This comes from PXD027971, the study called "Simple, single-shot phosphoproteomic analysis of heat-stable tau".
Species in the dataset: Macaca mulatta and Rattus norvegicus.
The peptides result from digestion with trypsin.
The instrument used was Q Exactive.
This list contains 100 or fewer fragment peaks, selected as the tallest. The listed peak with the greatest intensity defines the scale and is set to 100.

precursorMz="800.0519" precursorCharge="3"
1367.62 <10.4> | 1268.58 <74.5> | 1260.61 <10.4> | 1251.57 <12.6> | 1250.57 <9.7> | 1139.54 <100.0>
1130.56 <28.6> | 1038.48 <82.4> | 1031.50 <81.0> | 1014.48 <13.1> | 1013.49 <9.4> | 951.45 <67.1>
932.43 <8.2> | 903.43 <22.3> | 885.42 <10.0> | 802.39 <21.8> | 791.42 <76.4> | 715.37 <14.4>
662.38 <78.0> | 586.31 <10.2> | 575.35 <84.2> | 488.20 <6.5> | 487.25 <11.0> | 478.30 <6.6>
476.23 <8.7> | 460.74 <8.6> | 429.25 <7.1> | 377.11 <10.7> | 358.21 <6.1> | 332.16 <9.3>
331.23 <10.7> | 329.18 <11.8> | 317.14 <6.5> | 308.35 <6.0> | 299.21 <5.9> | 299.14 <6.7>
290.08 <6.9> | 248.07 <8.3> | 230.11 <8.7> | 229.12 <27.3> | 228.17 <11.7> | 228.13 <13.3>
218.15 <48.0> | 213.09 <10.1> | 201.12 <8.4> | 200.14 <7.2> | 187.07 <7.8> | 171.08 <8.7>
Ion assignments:
- 218.15: y2
- 331.23: y3
- 478.30: y4
- 575.35: y5
- 662.38: y6
- 791.42: y7
- 951.45: y8
- 476.23: y8^2
- 1038.48: y9
- 1139.54: y10
- 1268.58: y11
- 228.17: b2
- 299.21: b3
- 586.31: b6
- 802.39: b8
- 903.43: b9
- 1031.50: b10
- 1130.56: b11
- 200.14: y2-H2O
- 201.12: y2-NH3
- 1250.57: y11-H2O
- 885.42: b9-H2O
- 1013.49: b10-H2O
- 187.07: internal-GE
- 228.13: internal-QV
- 229.12: internal-VE
- 230.11: internal-TQ
- 248.07: internal-SC(cam)
- 290.08: internal-C(cam)E
- 317.14: internal-STQ
- 329.18: internal-TQV
- 332.16: internal-SPF
- 358.21: internal-PFL
- 377.11: internal-SC(cam)E
- 429.25: internal-PFLA
- 1251.57: y11-H2O iso1
Peptide call: VKATGEESTQVETSC(cam)ESPFLAK
How sure: confident, 99%
Modifications: carbamidomethylation on C15 | Calculated monoisotopic mass: 2397.1370 Da | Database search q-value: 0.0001 | Neutral mass: 2397.134 Da